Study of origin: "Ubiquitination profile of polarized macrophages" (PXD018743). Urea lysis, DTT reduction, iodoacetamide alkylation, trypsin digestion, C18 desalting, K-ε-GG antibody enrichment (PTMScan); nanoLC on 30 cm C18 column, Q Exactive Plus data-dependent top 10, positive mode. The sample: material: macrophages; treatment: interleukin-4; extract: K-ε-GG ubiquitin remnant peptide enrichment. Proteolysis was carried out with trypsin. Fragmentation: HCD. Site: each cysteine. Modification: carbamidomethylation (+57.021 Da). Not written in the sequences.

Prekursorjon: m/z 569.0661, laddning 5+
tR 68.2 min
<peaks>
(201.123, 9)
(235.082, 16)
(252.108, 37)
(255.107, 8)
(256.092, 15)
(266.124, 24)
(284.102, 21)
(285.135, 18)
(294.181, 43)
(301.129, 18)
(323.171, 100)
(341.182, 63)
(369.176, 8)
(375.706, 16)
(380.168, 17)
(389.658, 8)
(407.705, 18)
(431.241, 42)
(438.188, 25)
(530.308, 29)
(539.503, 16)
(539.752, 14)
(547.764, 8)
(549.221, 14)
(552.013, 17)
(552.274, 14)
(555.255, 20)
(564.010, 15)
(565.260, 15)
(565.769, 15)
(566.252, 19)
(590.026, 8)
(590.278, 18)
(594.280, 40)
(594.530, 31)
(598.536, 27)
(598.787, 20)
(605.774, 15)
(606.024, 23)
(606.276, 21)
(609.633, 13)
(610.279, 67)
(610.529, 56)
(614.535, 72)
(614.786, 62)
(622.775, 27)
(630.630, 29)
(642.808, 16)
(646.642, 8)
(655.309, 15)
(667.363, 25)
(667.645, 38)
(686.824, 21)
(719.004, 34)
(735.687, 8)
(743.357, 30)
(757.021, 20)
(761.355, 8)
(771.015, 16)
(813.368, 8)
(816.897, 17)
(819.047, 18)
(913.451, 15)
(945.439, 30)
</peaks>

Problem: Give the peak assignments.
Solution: 256.092 -> b3-H2O, 294.181 -> y2, 369.176 -> b4-H2O, 375.706 -> y6-CH4SO²⁺, 380.168 -> internal NHQ, 407.705 -> y6²⁺, 431.241 -> y3, 438.188 -> internal WNH, 530.308 -> y4, 555.255 -> b5-H2O, 565.260 -> y8²⁺, 622.775 -> y9²⁺, 630.630 -> y14³⁺, 667.363 -> y5, 686.824 -> y10²⁺, 719.004 -> y16³⁺, 743.357 -> y11²⁺, 757.021 -> y17³⁺, 816.897 -> y12²⁺, 819.047 -> y18³⁺, 945.439 -> y14²⁺

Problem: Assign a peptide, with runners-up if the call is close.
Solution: EGSIWNHQPCFLKDWEM[+15.9949]HVHFK - 0.99

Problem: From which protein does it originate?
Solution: Vesicular integral-membrane protein VIP36 (Lman2, Q9DBH5), residues 100 to 121.

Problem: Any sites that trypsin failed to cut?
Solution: 1 missed, following K13.